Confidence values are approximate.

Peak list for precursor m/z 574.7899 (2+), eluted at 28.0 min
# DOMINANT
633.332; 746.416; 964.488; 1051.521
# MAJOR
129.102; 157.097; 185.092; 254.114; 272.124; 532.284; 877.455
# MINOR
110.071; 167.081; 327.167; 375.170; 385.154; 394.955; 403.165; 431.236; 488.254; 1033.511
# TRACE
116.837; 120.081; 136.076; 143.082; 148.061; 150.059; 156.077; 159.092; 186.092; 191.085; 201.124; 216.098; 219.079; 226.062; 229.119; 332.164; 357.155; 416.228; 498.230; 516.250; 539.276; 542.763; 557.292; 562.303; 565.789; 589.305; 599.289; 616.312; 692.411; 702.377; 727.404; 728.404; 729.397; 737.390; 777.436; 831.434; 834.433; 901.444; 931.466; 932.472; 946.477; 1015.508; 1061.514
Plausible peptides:
1. PSSMLTTGRQA	secure
Precursor mass error: -0.3 ppm
Stretches of unproven order: G8-R9, Q10-A11
Fragment annotation: a2 = 157.097, b2-18 = 167.081, b2 = 185.092, internal-SM-28 = 191.085, internal-SM = 219.079, b3-18 = 254.114, b3 = 272.124, internal-SML = 332.164, a4 = 375.170, b4-18 = 385.154, b4 = 403.165, internal-TTGR = 416.228, y4 = 431.236, a5 = 488.254, b5 = 516.250, y5 = 532.284, p-18^2+ = 565.789, b6-18 = 599.289, y6 = 633.332, y7-18 = 728.404, y7 = 746.416, y8 = 877.455, b9 = 931.466, y9-18 = 946.477, y9 = 964.488, y10-18 = 1033.511, y10 = 1051.521

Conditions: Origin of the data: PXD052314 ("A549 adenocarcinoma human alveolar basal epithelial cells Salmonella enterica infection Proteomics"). Species listed for the study: Escherichia coli and Homo sapiens. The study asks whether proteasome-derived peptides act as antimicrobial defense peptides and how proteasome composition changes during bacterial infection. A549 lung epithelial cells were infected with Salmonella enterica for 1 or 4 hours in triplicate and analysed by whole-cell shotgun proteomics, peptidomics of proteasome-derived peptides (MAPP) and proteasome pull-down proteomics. The sample: strain: A549; material: cells. The spectra come from peptides that were not subjected to protease digestion. The spectra come from Orbitrap Exploris 480, and fragmentation was by HCD.